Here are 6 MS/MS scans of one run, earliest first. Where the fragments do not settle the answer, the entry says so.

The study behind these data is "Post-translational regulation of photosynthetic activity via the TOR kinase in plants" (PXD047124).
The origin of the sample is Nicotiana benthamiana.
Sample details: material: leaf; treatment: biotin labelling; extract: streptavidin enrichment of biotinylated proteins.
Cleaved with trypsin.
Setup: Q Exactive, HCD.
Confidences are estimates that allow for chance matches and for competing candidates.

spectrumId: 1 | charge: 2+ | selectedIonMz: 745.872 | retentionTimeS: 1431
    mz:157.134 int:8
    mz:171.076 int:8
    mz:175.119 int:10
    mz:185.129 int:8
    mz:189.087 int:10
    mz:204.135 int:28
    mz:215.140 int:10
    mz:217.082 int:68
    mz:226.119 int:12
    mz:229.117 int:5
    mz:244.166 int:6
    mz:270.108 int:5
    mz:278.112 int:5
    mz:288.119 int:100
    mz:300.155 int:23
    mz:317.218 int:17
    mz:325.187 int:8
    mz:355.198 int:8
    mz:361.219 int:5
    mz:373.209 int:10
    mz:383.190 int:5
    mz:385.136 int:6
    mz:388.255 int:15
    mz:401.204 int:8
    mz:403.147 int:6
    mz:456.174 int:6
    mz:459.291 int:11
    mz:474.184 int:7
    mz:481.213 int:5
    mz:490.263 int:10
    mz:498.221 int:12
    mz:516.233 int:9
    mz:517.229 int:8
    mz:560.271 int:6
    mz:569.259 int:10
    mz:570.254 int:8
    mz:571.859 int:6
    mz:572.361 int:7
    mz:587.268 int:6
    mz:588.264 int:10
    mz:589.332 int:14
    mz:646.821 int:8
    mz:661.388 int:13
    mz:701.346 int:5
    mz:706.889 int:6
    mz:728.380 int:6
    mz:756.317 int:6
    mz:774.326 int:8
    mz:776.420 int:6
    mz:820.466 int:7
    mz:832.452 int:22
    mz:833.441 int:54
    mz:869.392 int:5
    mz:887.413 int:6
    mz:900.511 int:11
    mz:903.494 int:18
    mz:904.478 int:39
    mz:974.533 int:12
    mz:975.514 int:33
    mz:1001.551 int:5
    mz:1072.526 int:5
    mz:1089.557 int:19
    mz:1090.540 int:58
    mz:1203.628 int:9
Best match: TDALDAAGN(deam)TTAAIGK - 99%
Labelled peaks:
| m/z | ion |
|---|---|
| 204.135 | y2+ |
| 317.218 | y3+ |
| 388.255 | y4+ |
| 459.291 | y5+ |
| 661.388 | y7+ |
| 776.420 | y8+ |
| 833.441 | y9+ |
| 904.478 | y10+ |
| 975.514 | y11+ |
| 1090.540 | y12+ |
| 1203.628 | y13+ |
| 217.082 | b2+ |
| 288.119 | b3+ |
| 401.204 | b4+ |
| 516.233 | b5+ |
| 587.268 | b6+ |
| 1072.526 | y12-H2O+ |
| 270.108 | b3-H2O+ |
| 383.190 | b4-H2O+ |
| 498.221 | b5-H2O+ |
| 569.259 | b6-H2O+ |
| 189.087 | a2+ |
| 373.209 | a4+ |
| 157.134 | internal AL-CO |
| 185.129 | internal AL |
| 229.117 | internal LD |
| 300.155 | internal DAL |

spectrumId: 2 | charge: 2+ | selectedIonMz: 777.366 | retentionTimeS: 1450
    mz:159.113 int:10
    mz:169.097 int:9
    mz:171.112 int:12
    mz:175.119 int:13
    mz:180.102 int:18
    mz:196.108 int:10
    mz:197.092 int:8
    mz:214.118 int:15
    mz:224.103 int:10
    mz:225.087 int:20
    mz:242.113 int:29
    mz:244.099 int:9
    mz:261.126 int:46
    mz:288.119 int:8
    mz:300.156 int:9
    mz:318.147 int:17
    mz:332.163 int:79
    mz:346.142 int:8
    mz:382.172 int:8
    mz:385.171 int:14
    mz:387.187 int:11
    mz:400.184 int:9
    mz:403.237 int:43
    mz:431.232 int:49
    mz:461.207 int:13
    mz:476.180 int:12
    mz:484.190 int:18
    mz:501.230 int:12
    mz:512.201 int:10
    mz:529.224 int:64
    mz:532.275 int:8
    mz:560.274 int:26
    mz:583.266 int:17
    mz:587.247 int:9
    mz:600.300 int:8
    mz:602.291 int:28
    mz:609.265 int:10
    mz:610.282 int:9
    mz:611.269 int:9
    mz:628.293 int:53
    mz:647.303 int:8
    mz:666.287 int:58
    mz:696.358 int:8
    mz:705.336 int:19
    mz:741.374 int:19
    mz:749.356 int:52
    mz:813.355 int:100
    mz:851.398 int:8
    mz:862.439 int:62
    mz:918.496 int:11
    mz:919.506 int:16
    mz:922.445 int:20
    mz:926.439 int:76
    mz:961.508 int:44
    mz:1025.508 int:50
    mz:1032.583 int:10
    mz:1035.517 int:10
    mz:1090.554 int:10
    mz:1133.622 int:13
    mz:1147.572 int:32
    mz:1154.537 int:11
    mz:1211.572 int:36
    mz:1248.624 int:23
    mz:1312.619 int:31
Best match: (cam)-SPTGEVIFGGETM(ox)R - 80%; or anything else - 20%
Labelled peaks:
| m/z | ion |
|---|---|
| 175.119 | y1+ |
| 609.265 | y5+ |
| 666.287 | y6+ |
| 813.355 | y7+ |
| 926.439 | y8+ |
| 1025.508 | y9+ |
| 1211.572 | y11+ |
| 1312.619 | y12+ |
| 705.336 | y13++ |
| 242.113 | b2+ |
| 400.184 | b4+ |
| 529.224 | b5+ |
| 628.293 | b6+ |
| 741.374 | b7+ |
| 602.291 | y6-CH4SO+ |
| 749.356 | y7-CH4SO+ |
| 862.439 | y8-CH4SO+ |
| 961.508 | y9-CH4SO+ |
| 1090.554 | y10-CH4SO+ |
| 1147.572 | y11-CH4SO+ |
| 1248.624 | y12-CH4SO+ |
| 224.103 | b2-H2O+ |
| 382.172 | b4-H2O+ |
| 610.282 | b6-H2O+ |
| 214.118 | a2+ |
| 501.230 | a5+ |
| 600.300 | a6+ |
| 288.119 | internal TGE |
| 385.171 | internal PTGE |
| 387.187 | internal TGEV |

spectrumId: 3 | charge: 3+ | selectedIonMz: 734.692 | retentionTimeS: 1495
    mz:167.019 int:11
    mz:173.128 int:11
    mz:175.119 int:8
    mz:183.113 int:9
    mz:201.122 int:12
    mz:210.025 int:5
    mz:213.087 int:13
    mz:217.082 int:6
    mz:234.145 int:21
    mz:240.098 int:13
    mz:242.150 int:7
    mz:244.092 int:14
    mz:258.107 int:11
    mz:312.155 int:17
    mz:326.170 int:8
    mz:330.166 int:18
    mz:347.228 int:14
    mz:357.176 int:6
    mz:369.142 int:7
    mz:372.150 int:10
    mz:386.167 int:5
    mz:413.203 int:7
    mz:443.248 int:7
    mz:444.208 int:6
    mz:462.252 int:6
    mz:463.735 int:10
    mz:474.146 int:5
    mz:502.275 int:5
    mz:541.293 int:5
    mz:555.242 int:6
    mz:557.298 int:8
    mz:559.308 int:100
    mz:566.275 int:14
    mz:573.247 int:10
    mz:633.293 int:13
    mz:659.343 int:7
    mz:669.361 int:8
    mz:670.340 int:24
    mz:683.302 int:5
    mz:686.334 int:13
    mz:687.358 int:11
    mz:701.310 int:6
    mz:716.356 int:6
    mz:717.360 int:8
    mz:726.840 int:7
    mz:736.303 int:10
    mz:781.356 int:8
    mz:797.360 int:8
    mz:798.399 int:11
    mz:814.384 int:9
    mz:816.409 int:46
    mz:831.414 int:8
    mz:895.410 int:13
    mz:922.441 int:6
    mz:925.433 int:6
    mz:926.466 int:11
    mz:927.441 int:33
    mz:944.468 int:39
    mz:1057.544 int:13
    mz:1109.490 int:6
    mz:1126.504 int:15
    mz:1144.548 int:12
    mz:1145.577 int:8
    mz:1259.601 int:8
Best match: ISELNEQQDSLQEQPDLSK at M+1 - 99%
Labelled peaks:
| m/z | ion |
|---|---|
| 234.145 | y2+ |
| 347.228 | y3+ |
| 462.252 | y4+ |
| 559.308 | y5+ |
| 687.358 | y6+ |
| 816.409 | y7+ |
| 944.468 | y8+ |
| 1057.544 | y9+ |
| 1259.601 | y11+ |
| 201.122 | b2+ |
| 330.166 | b3+ |
| 443.248 | b4+ |
| 557.298 | b5+ |
| 686.334 | b6+ |
| 814.384 | b7+ |
| 541.293 | y5-H2O+ |
| 669.361 | y6-H2O+ |
| 670.340 | y6-NH3+ |
| 798.399 | y7-H2O+ |
| 926.466 | y8-H2O+ |
| 927.441 | y8-NH3+ |
| 463.735 | y8-H2O++ |
| 183.113 | b2-H2O+ |
| 312.155 | b3-H2O+ |
| 797.360 | b7-NH3+ |
| 925.433 | b8-NH3+ |
| 1126.504 | b10-H2O+ |
| 173.128 | a2+ |
| 213.087 | internal PD |
| 217.082 | internal SE |
| 240.098 | internal EQ-H2O |
| 242.150 | internal LQ |
| 244.092 | internal NE |
| 258.107 | internal EQ |
| 326.170 | internal PDL |
| 357.176 | internal ELN |
| 372.150 | internal NEQ |
| 386.167 | internal EQQ |
| 413.203 | internal PDLS |
| 444.208 | internal SELN |

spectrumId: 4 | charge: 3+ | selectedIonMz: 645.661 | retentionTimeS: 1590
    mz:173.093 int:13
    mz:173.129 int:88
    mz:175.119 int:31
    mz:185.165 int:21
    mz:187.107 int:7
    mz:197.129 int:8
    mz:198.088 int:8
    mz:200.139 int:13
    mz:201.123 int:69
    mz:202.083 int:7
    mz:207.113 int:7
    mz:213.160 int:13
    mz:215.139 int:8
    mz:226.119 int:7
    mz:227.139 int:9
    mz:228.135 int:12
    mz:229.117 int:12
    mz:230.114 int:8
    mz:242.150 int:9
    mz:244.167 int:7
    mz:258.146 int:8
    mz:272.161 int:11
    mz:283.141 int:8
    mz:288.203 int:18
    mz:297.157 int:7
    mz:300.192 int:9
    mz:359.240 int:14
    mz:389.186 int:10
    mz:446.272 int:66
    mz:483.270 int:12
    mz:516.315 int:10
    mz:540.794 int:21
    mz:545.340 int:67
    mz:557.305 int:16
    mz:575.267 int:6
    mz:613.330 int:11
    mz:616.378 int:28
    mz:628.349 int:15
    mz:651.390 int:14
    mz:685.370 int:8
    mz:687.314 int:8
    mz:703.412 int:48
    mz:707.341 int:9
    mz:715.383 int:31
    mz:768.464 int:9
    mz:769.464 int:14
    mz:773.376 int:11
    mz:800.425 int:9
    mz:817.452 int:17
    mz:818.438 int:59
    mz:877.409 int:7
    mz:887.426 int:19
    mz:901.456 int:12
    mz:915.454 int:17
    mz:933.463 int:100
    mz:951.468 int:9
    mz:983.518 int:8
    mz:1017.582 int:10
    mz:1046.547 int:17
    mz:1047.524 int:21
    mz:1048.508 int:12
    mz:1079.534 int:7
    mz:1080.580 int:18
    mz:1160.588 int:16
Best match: TVVSNSGQNLDDSAVSALR at M+2 - 99%
Labelled peaks:
| m/z | ion |
|---|---|
| 175.119 | y1+ |
| 288.203 | y2+ |
| 359.240 | y3+ |
| 446.272 | y4+ |
| 545.340 | y5+ |
| 616.378 | y6+ |
| 703.412 | y7+ |
| 818.438 | y8+ |
| 933.463 | y9+ |
| 1046.547 | y10+ |
| 1160.588 | y11+ |
| 201.123 | b2+ |
| 300.192 | b3+ |
| 773.376 | b8+ |
| 887.426 | b9+ |
| 800.425 | y8-H2O+ |
| 915.454 | y9-H2O+ |
| 173.129 | a2+ |
| 187.107 | internal VS |
| 200.139 | internal NL-CO |
| 202.083 | internal SN |
| 228.135 | internal NL |
| 229.117 | internal LD |
| 258.146 | internal SAV |
| 272.161 | internal SAL |

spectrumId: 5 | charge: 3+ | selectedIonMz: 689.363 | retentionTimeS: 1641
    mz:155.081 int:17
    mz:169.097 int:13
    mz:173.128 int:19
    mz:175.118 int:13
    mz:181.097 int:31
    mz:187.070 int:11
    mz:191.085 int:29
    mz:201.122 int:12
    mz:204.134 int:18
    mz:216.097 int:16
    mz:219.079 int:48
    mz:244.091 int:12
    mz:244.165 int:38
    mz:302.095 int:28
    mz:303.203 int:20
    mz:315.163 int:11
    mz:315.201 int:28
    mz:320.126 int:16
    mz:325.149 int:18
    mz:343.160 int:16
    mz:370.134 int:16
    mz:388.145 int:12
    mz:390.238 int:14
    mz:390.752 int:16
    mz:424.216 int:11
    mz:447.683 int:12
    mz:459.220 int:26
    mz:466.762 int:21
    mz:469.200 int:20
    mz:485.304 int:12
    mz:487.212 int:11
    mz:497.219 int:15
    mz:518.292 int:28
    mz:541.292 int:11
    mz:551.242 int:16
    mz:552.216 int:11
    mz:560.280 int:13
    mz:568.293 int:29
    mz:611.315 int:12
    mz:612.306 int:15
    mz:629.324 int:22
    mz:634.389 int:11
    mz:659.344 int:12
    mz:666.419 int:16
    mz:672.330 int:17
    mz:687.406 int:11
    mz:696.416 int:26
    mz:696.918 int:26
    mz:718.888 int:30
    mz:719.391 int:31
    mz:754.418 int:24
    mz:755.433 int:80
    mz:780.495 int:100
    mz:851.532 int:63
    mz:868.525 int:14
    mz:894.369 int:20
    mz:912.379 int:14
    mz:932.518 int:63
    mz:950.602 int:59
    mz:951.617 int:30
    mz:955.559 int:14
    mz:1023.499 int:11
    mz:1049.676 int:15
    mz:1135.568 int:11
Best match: TSGNVVAPPASESLGNVAVAPK at M+1 - 90%
Labelled peaks:
| m/z | ion |
|---|---|
| 244.165 | y2+ |
| 315.201 | y3+ |
| 485.304 | y5+ |
| 755.433 | y8+ |
| 868.525 | y9+ |
| 955.559 | y10+ |
| 718.888 | y15++ |
| 754.418 | y16++ |
| 459.220 | b5+ |
| 629.324 | b7+ |
| 611.315 | b7-H2O+ |
| 612.306 | b7-NH3+ |
| 719.391 | y15++ iso1 |

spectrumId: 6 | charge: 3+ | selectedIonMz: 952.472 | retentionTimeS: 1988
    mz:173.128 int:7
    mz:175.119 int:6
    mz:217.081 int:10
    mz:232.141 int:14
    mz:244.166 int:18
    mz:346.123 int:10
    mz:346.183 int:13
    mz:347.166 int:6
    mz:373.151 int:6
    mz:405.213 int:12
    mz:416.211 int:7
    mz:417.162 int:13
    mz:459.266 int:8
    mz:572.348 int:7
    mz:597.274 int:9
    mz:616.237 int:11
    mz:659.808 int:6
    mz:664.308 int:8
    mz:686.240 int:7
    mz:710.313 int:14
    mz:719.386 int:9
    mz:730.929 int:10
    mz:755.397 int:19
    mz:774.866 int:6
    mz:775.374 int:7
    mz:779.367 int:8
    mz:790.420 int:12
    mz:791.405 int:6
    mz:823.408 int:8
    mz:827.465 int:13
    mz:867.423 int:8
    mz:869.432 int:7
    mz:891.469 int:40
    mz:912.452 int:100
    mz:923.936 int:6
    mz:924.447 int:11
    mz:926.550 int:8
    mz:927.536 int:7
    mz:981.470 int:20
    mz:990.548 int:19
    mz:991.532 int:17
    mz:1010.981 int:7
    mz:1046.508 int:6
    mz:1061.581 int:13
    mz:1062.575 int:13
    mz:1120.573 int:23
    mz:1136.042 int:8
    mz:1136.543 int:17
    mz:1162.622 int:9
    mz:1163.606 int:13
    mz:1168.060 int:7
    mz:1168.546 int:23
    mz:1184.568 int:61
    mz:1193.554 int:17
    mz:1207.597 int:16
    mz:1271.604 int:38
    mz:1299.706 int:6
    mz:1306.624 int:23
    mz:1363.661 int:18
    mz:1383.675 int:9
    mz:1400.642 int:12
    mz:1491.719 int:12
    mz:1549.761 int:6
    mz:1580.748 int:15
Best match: TDEAILSHNPDLGQGGSTAVTAM(ox)LINGR at M+1 - 99%
Labelled peaks:
| m/z | ion |
|---|---|
| 175.119 | y1+ |
| 232.141 | y2+ |
| 346.183 | y3+ |
| 459.266 | y4+ |
| 572.348 | y5+ |
| 719.386 | y6+ |
| 790.420 | y7+ |
| 891.469 | y8+ |
| 990.548 | y9+ |
| 1061.581 | y10+ |
| 1162.622 | y11+ |
| 217.081 | b2+ |
| 346.123 | b3+ |
| 417.162 | b4+ |
| 867.423 | b8+ |
| 981.470 | b9+ |
| 1193.554 | b11+ |
| 597.274 | b11++ |
| 1306.624 | b12+ |
| 1363.661 | b13+ |
| 1491.719 | b14+ |
| 774.866 | b15++ |
| 1299.706 | y14-CH4SO+ |
| 923.936 | b19-H2O++ |
| 775.374 | b15++ iso1 |